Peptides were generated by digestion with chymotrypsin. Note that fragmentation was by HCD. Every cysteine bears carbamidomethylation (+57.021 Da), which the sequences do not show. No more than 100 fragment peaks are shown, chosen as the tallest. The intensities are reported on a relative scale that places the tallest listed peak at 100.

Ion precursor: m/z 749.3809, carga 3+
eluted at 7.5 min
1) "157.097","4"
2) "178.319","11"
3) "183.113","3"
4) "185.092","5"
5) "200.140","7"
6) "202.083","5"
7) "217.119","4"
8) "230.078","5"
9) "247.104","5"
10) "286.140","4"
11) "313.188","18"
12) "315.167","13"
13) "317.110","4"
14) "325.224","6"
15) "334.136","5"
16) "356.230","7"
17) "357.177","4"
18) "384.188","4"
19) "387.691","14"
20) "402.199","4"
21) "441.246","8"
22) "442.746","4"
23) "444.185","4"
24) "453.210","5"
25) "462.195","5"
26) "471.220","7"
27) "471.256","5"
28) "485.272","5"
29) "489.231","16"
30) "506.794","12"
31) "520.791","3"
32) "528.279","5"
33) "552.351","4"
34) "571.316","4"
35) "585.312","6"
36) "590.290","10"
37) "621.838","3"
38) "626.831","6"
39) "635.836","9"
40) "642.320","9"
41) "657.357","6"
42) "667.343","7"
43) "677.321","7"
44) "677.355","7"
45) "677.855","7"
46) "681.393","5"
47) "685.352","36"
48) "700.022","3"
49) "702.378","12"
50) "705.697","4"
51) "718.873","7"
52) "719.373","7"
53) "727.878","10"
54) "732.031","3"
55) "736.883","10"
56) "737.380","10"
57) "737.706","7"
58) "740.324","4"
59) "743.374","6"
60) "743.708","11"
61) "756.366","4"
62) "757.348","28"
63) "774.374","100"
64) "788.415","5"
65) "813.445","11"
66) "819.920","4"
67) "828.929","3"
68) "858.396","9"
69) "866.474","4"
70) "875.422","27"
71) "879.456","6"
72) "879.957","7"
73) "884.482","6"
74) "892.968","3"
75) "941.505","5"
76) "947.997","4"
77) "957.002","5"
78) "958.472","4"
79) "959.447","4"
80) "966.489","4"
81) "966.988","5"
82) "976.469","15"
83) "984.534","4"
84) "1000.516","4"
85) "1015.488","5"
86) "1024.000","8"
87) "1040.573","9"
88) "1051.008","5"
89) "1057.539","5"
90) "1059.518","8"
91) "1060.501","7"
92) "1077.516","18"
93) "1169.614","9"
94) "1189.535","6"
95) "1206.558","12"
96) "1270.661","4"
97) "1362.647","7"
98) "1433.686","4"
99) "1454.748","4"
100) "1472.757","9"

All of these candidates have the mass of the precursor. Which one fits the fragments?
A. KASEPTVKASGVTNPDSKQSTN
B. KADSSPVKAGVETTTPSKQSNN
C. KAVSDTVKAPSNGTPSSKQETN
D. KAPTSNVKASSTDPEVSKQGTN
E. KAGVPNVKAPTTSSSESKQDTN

(B)
Matched b and y ion counts: 4 for A, 40 for B, 4 for C, 6 for D and 5 for E.

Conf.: 99%
Peak labels: 247.104 y2; 334.136 y3; 462.195 y4; 590.290 y5; 677.321 y6; 774.374 y7; 387.691 y7++; 875.422 y8; 976.469 y9; 1077.516 y10; 1206.558 y11; 1362.647 y13; 1433.686 y14; 879.456 y17++; 966.489 y19++; 1024.000 y20++; 1059.518 y21++; 200.140 b2; 315.167 b3; 402.199 b4; 489.231 b5; 685.352 b7; 813.445 b8; 884.482 b9; 442.746 b9++; 941.505 b10; 471.256 b10++; 1040.573 b11; 520.791 b11++; 1169.614 b12; 585.312 b12++; 1270.661 b13; 635.836 b13++; 1472.757 b15; 736.883 b15++; 828.929 b17++; 892.968 b18++; 957.002 b19++; 1000.516 b20++; 1057.539 b21++; 230.078 y2-NH3; 317.110 y3-NH3; 444.185 y4-H2O; 756.366 y7-H2O; 757.348 y7-NH3; 858.396 y8-NH3; 959.447 y9-NH3; 1189.535 y11-NH3; 1015.488 y20-NH3++; 1051.008 y21-NH3++; 183.113 b2-NH3; 384.188 b4-H2O; 471.220 b5-H2O; 667.343 b7-H2O; 866.474 b9-H2O; 626.831 b13-H2O++; 677.355 b14-H2O++; 1454.748 b15-H2O; 727.878 b15-H2O++; 819.920 b17-H2O++; 947.997 b19-H2O++; 657.357 a7; 743.374 precursor-H2O+++; 743.708 precursor-NH3+++; 157.097 int(GV); 185.092 int(SP); 202.083 int(SN); 286.140 int(GVE); 313.188 int(PSK); 325.224 int(PVK); 356.230 int(VKAG); 357.177 int(AGVE); 441.246 int(PSKQ); 528.279 int(PSKQS); 552.351 int(PVKAGV); 642.320 int(PSKQSN); 677.855 b14-H2O++ isotope; 737.380 b15++ isotope; 879.957 y17++ isotope; 966.988 y19++ isotope